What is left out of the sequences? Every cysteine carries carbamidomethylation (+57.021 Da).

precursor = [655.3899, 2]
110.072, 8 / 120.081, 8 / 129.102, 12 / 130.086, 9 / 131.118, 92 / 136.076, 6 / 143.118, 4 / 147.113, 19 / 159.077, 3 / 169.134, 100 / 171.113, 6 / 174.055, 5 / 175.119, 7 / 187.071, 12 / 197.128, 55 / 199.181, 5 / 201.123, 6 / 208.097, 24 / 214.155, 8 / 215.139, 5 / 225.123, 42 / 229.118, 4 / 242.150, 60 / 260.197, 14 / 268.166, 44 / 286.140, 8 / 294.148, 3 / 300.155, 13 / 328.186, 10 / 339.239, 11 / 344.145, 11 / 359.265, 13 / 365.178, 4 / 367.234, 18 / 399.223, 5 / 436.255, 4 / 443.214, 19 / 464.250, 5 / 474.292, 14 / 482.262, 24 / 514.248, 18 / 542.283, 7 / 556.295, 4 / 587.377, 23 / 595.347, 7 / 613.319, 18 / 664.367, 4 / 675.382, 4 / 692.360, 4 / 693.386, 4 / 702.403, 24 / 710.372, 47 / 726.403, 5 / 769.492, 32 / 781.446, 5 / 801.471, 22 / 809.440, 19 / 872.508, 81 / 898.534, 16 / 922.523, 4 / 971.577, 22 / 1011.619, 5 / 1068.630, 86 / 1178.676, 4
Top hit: LQPVAVDLDVIK (high)
Chemical formula: C60H104N14O18 | Order not shown by the fragments: L1-Q2
Ion assignments:
110.072, 8 [n/a] / 120.081, 8 [n/a] / 129.102, 12 [y1-H2O] / 130.086, 9 [y1-NH3] / 131.118, 92 [n/a] / 136.076, 6 [n/a] / 143.118, 4 [n/a] / 147.113, 19 [y1] / 159.077, 3 [n/a] / 169.134, 100 [n/a] / 171.113, 6 [n/a] / 174.055, 5 [n/a] / 175.119, 7 [n/a] / 187.071, 12 [n/a] / 197.128, 55 [n/a] / 199.181, 5 [n/a] / 201.123, 6 [n/a] / 208.097, 24 [n/a] / 214.155, 8 [a2] / 215.139, 5 [n/a] / 225.123, 42 [b2-NH3] / 229.118, 4 [n/a] / 242.150, 60 [b2] / 260.197, 14 [y2] / 268.166, 44 [int PVA] / 286.140, 8 [int AVD] / 294.148, 3 [n/a] / 300.155, 13 [n/a] / 328.186, 10 [int VDL] / 339.239, 11 [n/a] / 344.145, 11 [int DLD] / 359.265, 13 [y3] / 365.178, 4 [n/a] / 367.234, 18 [int PVAV] / 399.223, 5 [int AVDL] / 436.255, 4 [n/a] / 443.214, 19 [int VDLD] / 464.250, 5 [n/a] / 474.292, 14 [y4] / 482.262, 24 [int PVAVD] / 514.248, 18 [n/a] / 542.283, 7 [n/a] / 556.295, 4 [n/a] / 587.377, 23 [y5] / 595.347, 7 [int PVAVDL] / 613.319, 18 [n/a] / 664.367, 4 [n/a] / 675.382, 4 [n/a] / 692.360, 4 [n/a] / 693.386, 4 [n/a] / 702.403, 24 [y6] / 710.372, 47 [n/a] / 726.403, 5 [n/a] / 769.492, 32 [n/a] / 781.446, 5 [n/a] / 801.471, 22 [y7] / 809.440, 19 [n/a] / 872.508, 81 [y8] / 898.534, 16 [n/a] / 922.523, 4 [n/a] / 971.577, 22 [y9] / 1011.619, 5 [n/a] / 1068.630, 86 [y10] / 1178.676, 4 [y11-H2O]

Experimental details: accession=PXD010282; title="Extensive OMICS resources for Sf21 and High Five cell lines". The study covers Spodoptera frugiperda and Trichoplusia ni. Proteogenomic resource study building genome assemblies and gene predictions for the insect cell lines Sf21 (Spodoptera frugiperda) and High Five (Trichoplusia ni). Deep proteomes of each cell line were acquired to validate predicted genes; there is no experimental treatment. Sample details: strain: Sf21; material: cells; extract: tryptic peptides, high pH reversed-phase prefractionated; method: MaxQuant Andromeda peak list, HCD FTMS. Proteolysis was carried out with trypsin. The peak lists were processed by MaxQuant, which moves fragments of known charge to their 1+ m/z.